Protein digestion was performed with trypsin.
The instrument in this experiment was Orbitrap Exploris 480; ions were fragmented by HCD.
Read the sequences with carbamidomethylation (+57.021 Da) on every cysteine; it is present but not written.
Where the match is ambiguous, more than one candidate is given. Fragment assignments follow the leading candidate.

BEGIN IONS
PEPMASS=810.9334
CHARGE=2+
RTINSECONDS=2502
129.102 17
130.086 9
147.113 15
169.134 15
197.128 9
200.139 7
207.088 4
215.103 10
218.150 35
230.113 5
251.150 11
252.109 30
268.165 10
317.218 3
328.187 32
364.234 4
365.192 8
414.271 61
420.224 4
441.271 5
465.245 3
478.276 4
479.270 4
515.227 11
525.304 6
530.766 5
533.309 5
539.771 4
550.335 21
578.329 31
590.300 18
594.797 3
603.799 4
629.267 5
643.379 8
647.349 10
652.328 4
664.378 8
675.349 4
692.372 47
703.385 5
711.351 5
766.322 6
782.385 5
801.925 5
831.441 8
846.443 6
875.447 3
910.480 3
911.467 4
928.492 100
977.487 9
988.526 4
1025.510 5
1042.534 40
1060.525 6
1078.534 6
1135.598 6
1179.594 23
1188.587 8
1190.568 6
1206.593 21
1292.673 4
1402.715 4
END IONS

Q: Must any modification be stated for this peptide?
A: Negative.

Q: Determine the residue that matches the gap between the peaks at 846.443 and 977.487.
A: Gap 131.044: methionine (M), residue mass 131.040.

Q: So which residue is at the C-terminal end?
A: Lysine, i.e. K.

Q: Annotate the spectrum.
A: y1-H2O+ = 129.10; y1-NH3+ = 130.09; y1+ = 147.11; PV-CO internal = 169.13; PV internal = 197.13; y2-H2O+ = 200.14; b2+ = 215.10; y2+ = 218.15; LH internal = 251.15; HN internal = 252.11; PVA internal = 268.17; y3+ = 317.22; b3+ = 328.19; ILH internal = 364.23; LHN internal = 365.19; y4+ = 414.27; b4+ = 441.27; y9++ = 465.25; ILHN internal = 478.28; y5-H2O+ = 525.30; b10-H2O++ = 530.77; b10++ = 539.77; a5+ = 550.34; b5+ = 578.33; a6+ = 664.38; b6-NH3+ = 675.35; b6+ = 692.37; prec-H2O++ = 801.93; b8+ = 846.44; y9-H2O+ = 911.47; b9+ = 977.49; y10-H2O+ = 1025.51; b10-H2O+ = 1060.53; b10+ = 1078.53

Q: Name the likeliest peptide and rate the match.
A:
  VDILHNPGMTEPVAK, 0.90